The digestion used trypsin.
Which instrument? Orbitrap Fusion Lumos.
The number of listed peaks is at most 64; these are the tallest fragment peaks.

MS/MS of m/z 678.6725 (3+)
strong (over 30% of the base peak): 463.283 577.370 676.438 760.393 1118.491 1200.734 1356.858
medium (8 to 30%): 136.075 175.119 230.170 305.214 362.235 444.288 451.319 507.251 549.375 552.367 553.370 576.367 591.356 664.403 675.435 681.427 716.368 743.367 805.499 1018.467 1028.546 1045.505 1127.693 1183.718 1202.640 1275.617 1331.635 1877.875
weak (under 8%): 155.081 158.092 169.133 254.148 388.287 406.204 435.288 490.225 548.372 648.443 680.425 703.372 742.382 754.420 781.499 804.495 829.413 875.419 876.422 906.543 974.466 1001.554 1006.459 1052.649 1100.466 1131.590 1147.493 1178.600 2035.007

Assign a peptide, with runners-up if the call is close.
[TMTpro]-RFYEQMN[Deamidated]GPVTSGSR, very strong, 99%

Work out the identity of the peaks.
175.119 → y1
406.204 → y4
507.251 → y5
703.372 → y7
760.393 → y8
875.419 → y9
1006.459 → y10
1028.546 → b5
1331.635 → b8
158.092 → y1-NH3
490.225 → y5-NH3
742.382 → y8-H2O
743.367 → y8-NH3
591.356 → b2-NH3
754.420 → b3-NH3
254.148 → GPV internal
136.075 → imm Y
305.214 → tag ion

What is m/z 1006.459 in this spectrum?
The peak at m/z 1006.459 belongs to y10, i.e. the last 10 residues (MNGPVTSGSR), charge 1+.

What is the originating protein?
Elongation factor 1-delta (Eef1d, P57776), residues 24 to 38.

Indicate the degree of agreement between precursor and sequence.
Taking 678.6726 as the calculated m/z, the error equals -0.2 ppm.